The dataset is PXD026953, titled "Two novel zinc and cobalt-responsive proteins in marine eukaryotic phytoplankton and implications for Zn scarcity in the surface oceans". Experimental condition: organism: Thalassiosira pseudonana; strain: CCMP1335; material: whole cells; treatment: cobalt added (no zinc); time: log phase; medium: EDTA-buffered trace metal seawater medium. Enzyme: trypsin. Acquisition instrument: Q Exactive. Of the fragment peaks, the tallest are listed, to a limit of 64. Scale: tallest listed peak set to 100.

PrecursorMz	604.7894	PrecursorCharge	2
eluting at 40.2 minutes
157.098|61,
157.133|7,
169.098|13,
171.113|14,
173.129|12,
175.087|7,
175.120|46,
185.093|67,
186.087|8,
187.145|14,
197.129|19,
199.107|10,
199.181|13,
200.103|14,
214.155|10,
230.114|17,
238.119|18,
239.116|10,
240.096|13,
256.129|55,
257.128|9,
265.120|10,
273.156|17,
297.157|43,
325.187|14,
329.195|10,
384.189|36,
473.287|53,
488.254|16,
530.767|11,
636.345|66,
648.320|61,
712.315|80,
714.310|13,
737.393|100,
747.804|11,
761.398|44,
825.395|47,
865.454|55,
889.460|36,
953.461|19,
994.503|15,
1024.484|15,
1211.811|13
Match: SPAQLGTTM[Oxidation]MR - tentative / SPAQLGTTMM[Oxidation]R - tentative
Protein match: Succinate--CoA ligase [ADP-forming] subunit alpha, mitochondrial (SCS2, B8C013); Residues: 283-293; Precursor neutral mass: 1207.564 Da
Assignments, taking the likeliest candidate: 175.120: y1, 712.315: y6, 825.395: y7, 953.461: y8, 1024.484: y9, 185.093: b2, 256.129: b3, 384.189: b4, 648.320: y6-64, 761.398: y7-64, 889.460: y8-64, 238.119: b3-18, 157.098: a2, 297.157: PAQ internal
Probable co-eluting peptide: LTQQTYGQIR, 2+, precursor 604.33. Ions: 473.287: y4, 636.345: y5, 737.393: y6, 865.454: y7